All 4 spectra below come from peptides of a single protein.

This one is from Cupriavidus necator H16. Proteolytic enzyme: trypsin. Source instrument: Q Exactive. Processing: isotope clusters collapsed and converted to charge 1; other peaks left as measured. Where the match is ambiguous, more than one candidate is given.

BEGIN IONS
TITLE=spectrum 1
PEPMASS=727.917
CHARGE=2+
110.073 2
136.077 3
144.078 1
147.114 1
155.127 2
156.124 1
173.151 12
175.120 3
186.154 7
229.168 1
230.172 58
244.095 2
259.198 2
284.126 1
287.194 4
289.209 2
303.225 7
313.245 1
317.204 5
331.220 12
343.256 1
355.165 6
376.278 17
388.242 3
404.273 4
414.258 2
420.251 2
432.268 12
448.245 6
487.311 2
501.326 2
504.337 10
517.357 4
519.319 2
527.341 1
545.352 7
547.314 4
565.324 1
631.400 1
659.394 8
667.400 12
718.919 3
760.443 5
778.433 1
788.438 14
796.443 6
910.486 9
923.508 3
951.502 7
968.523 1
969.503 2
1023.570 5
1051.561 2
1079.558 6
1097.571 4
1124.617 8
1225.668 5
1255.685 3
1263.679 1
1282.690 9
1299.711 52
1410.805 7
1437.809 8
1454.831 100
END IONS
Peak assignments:
Imm-Y	136.077
whole tag	230.172
a1	303.225
b1	331.220
y1	376.278
a2	404.273
b2-H2O	414.258
b2	432.268
y2-NH3	487.311
y2	504.337
a3	517.357
b3-H2O	527.341
b3	545.352
a4	631.400
b4	659.394
y3	667.400
precursor-H2O^2+	718.919
a5	760.443
y4-H2O	778.433
b5	788.438
y4	796.443
y5	910.486
a6	923.508
b6	951.502
y6	1023.570
a7	1051.561
b7	1079.558
y7	1124.617
precursor	1454.831
Possible identities: {"[TMT6plex]-TTLNEYQK[TMT6plex]": "99%"}

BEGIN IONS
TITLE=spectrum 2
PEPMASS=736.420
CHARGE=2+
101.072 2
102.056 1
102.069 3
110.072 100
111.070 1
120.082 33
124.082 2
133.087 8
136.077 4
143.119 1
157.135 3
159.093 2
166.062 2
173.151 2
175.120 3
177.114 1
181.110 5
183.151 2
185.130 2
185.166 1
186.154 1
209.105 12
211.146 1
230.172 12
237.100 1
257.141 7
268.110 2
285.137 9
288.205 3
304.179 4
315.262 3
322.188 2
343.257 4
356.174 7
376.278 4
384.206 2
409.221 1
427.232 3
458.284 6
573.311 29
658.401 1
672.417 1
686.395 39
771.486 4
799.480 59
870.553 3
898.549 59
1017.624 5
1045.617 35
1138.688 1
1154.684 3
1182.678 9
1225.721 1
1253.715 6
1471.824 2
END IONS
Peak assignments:
Imm-H	110.072
Imm-F	120.082
internal AL-CO	157.135
internal HA-CO	181.110
internal AL	185.130
internal HA	209.105
whole tag	230.172
internal FH-CO	257.141
internal FH	285.137
a1	315.262
internal HAL	322.188
b1	343.257
internal FHA	356.174
internal VFH	384.206
y4-H2O	409.221
y4	427.232
b2	458.284
b3	573.311
a4	658.401
b4	686.395
a5	771.486
b5	799.480
a6	870.553
b6	898.549
a7	1017.624
b7	1045.617
a8	1154.684
b8	1182.678
a9	1225.721
b9	1253.715
Possible identities: {"[TMT6plex]-IDDIIVFHALS": "99%"}

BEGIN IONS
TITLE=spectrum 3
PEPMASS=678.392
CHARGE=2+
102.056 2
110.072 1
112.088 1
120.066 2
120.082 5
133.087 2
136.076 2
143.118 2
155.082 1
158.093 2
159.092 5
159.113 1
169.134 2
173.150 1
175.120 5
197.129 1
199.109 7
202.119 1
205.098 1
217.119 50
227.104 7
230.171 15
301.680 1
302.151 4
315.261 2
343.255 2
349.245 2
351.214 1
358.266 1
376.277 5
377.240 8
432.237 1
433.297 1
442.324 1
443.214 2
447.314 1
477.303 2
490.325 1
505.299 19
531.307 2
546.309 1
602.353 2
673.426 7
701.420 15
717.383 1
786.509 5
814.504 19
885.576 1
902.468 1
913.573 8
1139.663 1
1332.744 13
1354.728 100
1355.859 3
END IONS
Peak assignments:
y1-H2O	102.056
y1	120.066
Imm-F	120.082
internal PV-CO	169.134
internal PV	197.129
y2-H2O	199.109
y2	217.119
internal PE	227.104
whole tag	230.171
a1	349.245
b1	377.240
y4	443.214
a2	477.303
b2	505.299
b3	602.353
a4	673.426
b4	701.420
a5	786.509
b5	814.504
a6	885.576
b6	913.573
b8	1139.663
Possible identities: {"[TMT6plex]-FQPVLVPEPT": "99%"}

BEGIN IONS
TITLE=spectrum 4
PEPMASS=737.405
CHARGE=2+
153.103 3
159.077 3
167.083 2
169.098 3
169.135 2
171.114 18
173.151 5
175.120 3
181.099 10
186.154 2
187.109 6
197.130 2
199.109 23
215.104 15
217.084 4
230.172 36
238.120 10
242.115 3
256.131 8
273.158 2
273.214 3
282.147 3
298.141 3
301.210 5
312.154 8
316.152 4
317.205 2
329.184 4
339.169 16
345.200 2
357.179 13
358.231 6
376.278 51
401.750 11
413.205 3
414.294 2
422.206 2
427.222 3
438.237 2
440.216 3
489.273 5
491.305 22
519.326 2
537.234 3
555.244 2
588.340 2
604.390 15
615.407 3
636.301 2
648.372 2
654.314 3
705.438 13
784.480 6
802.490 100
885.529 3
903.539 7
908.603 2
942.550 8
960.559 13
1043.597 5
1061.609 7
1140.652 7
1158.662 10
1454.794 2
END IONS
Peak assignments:
internal TG	159.077
internal TP-CO	171.114
internal TP-H2O	181.099
a2	187.109
internal TP	199.109
b2	215.104
internal DT	217.084
whole tag	230.172
internal PTG-H2O	238.120
internal PTG	256.131
b3-H2O	298.141
b3	316.152
internal TPTG	357.179
y1	376.278
b4	413.205
internal PTLD	427.222
y2	491.305
y3	604.390
b7-H2O	654.314
y4	705.438
y5-H2O	784.480
y5	802.490
y6-H2O	885.529
y6	903.539
y7-H2O	942.550
y7	960.559
y8-H2O	1043.597
y8	1061.609
y9-H2O	1140.652
y9	1158.662
Possible identities: {"VDTPTGTPTLDK[TMT6plex]": "99%"}

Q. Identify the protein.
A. ATP-dependent Clp protease ATP-binding subunit (clpC2, Q0K1F3).

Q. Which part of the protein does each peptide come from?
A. VDTPTGTPTLDK (238-249), TTLNEYQK (402-409), FQPVLVPEPT (421-430), IDDIIVFHALS (789-799).

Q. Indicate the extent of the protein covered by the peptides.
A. Sequence coverage: 41/924 residues, 4%.